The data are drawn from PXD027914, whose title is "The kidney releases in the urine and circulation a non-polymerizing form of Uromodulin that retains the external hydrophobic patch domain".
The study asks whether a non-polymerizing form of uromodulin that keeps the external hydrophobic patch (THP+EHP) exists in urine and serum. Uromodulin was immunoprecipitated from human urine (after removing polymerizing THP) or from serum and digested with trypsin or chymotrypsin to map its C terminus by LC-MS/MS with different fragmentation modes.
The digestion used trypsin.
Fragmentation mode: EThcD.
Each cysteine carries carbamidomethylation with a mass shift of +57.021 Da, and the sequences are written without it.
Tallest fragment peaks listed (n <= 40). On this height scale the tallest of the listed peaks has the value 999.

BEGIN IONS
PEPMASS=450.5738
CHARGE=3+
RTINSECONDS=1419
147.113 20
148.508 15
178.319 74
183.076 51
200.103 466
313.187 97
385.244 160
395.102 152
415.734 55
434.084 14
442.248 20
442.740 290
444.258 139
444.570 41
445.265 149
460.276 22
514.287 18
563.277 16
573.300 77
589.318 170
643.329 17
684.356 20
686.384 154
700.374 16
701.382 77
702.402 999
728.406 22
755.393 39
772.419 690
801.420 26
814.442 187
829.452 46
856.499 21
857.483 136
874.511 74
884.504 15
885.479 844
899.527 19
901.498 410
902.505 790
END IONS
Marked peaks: 147.113: y1; 563.277: c5; 444.570: precursor-H2O^3+
Best candidate: TNKSDAPTFIGAK, 55%; or TNKSDAPTFLGAK, 5%
Observed mass: 1348.700 Da
Likely interfering peptide: AQLEEIAK (2+, m/z 451.25): 200.103: b2; 313.187: b3; 460.276: y4; 589.318: y5; 684.356: b6; 702.402: y6; 755.393: b7